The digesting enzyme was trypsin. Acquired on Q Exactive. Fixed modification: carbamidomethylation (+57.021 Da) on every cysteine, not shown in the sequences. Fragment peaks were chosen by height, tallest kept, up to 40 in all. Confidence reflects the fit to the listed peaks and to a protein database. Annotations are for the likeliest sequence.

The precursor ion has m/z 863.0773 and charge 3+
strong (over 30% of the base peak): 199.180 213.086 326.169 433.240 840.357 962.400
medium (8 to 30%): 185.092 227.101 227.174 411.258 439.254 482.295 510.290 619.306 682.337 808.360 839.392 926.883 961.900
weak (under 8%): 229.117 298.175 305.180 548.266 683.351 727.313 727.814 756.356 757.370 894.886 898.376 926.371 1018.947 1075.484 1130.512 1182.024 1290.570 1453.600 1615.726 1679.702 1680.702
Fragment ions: 305.180 -> y_3 +GTK, 433.240 -> y_5 +GA, 548.266 -> y_6 +D, 619.306 -> y_7 +A, 756.356 -> y_8 +H, 1130.512 -> y_11 +NIM(ox), 1290.570 -> y_12 +C, 1453.600 -> y_13 +Y, 727.313 -> y_13++, 1679.702 -> y_15 +PE, 840.357 -> y_15++, 926.371 -> y_17++ +GD, 961.900 -> y_18++ +A, 227.174 -> b_2 +II, 439.254 -> b_4 +PD, 839.392 -> y_9-CH4SO, 808.360 -> y_15-CH4SO++, 199.180 -> a_2, 411.258 -> a_4, 326.169 -> int IPD, 510.290 -> int PDLLA, 727.814 -> y_13++ iso1, 962.400 -> y_18++ iso1, 1680.702 -> y_15 iso1
Rank 1: IIPDLLAGDPEYCNIM(ox)HADGAGTK [firm, 99%]
Mass error: +0.2 ppm
Backbone bonds with an ion: 13 of 23
Neutral mass: 2586.210 Da
Residues the ladder does not order: P3-D4, G8-D9, P10-E11, N14-M16, G20-A21, G22-K24